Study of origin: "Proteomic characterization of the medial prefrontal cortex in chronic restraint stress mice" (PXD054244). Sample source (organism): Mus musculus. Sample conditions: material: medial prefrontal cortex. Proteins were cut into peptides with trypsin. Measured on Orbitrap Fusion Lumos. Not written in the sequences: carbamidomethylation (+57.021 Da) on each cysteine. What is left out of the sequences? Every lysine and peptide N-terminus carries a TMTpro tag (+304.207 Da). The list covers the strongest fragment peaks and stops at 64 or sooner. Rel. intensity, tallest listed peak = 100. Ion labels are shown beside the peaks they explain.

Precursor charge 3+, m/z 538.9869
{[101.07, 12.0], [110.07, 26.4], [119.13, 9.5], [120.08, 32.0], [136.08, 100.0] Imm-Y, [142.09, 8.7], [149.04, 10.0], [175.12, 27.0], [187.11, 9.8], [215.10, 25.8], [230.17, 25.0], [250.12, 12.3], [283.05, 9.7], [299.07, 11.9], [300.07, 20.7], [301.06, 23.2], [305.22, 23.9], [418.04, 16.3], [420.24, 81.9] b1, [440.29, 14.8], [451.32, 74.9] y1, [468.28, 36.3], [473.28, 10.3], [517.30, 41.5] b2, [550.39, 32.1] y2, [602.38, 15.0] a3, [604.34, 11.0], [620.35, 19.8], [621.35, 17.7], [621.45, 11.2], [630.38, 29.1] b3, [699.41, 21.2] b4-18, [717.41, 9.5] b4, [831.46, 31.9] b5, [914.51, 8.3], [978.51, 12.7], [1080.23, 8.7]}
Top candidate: DPLSNYAVK
Assignment confidence: confident
Molecular formula: C61[13C]14H121N13[15N]4O21
Bonds covered: 7 of 8
Organism: Mus musculus
Observed mass: 1613.939 Da
Residues the ladder does not order: Y6-A7